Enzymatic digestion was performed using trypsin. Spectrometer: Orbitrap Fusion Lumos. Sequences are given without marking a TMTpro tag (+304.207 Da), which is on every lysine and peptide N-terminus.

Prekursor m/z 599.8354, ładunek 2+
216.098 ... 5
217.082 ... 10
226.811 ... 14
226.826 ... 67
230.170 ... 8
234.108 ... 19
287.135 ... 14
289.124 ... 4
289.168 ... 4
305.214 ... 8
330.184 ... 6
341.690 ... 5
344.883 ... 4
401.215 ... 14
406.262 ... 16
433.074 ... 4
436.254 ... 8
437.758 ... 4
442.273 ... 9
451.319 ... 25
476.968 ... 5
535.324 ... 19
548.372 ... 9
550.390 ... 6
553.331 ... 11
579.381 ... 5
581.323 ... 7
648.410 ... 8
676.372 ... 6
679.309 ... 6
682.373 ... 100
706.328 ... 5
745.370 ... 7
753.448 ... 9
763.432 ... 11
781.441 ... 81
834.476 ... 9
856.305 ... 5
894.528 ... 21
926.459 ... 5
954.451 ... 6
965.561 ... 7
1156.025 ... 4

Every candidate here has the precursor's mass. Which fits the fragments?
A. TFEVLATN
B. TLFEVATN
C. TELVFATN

A, TFEVLATN. Matches among the b and y ions: 7 for A, 4 for B and 4 for C.

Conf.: very strong
Ions assigned: 216.098 = y2-H2O, 217.082 = y2-NH3, 234.108 = y2, 287.135 = y3-H2O, 305.214 = whole tag, 406.262 = b1, 535.324 = b2-H2O, 553.331 = b2, 682.373 = b3, 753.448 = a4, 763.432 = b4-H2O, 781.441 = b4, 894.528 = b5, 965.561 = b6